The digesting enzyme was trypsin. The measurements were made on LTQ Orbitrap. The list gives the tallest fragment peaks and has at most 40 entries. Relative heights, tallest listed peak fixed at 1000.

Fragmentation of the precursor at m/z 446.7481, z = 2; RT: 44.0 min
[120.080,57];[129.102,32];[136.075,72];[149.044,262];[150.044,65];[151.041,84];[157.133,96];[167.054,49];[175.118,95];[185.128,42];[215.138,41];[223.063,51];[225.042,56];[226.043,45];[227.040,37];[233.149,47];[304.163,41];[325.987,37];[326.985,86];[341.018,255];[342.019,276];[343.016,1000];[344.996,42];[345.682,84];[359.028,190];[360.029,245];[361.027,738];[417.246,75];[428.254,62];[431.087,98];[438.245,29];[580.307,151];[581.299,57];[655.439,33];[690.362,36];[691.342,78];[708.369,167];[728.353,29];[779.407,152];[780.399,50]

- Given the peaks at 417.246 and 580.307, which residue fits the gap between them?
  The step is 163.061; tyrosine (Y) has residue mass 163.063 and matches it.

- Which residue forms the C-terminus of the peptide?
  Arginine, symbol R.

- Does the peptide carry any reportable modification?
  No, nothing to report.

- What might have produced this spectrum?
  LAQYIER (confidence 99%)

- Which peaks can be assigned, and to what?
  - 136.075: immonium Y
- 157.133: a2
- 175.118: y1
- 185.128: b2
- 304.163: y2
- 345.682: y5-18^2
- 417.246: y3
- 580.307: y4
- 690.362: y5-18
- 691.342: y5-17
- 708.369: y5
- 779.407: y6

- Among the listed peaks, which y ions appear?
  y1, y2, y3, y4, y5 and y6.

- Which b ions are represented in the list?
  b2.